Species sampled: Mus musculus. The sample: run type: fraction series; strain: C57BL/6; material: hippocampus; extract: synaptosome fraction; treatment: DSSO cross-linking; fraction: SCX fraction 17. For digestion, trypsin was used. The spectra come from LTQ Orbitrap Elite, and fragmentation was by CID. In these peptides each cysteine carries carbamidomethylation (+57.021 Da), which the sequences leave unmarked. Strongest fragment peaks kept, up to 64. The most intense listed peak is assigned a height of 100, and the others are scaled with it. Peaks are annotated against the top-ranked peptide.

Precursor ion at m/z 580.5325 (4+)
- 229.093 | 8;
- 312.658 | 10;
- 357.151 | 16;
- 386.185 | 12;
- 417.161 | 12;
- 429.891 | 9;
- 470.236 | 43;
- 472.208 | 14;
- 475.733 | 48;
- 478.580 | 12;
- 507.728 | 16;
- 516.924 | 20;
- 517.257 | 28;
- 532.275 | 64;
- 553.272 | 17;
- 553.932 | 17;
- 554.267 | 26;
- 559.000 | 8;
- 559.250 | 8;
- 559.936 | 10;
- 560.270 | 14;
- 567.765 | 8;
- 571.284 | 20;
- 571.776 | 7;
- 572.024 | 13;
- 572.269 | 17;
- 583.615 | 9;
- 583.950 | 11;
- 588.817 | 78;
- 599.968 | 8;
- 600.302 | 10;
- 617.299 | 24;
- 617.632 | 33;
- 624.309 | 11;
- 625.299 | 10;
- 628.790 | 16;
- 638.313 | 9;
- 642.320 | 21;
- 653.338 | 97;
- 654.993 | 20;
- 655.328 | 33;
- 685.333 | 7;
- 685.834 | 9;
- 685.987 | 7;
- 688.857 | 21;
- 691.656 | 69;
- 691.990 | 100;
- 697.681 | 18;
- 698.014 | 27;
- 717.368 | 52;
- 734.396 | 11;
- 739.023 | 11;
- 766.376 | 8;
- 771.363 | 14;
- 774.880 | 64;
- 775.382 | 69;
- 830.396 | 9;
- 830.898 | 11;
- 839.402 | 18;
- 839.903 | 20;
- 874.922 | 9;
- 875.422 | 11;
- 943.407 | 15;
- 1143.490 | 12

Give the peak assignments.
y8^2 (475.733); y9^2 (532.275); y10^2 (588.817); y11^2 (653.338); y12^2 (688.857); y13^2 (717.368); y13^3 (478.580); y14^2 (774.880); y14^3 (516.924); y15^2 (839.402); y15^3 (559.936); y16^2 (874.922); y16^3 (583.615); y17^3 (617.299); y18^3 (654.993); y19^3 (697.681); b2 (229.093); b3 (357.151); b4 (470.236); b5 (571.284); b6 (642.320); b7 (771.363); b9 (943.407); b11 (1143.490); y15-18^2 (830.396); b5-18 (553.272); b6-18 (624.309); b6-17 (625.299); int. TAED (417.161); y14^3 M+1 (517.257); y15^3 M+1 (560.270); y16^3 M+1 (583.950); y17^3 M+1 (617.632); y18^3 M+1 (655.328); y19^3 M+1 (698.014); y14^2 M+1 (775.382); y15-18^2 M+1 (830.898); y15^2 M+1 (839.903); y16^2 M+1 (875.422)

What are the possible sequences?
{"NNQITAEDGAEILWSHAANHK": 0.99}

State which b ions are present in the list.
b2, b3, b4, b5, b6, b7, b9 and b11.

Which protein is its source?
Protein FAM151B (Fam151b, D3YUE4), residues 22 to 42.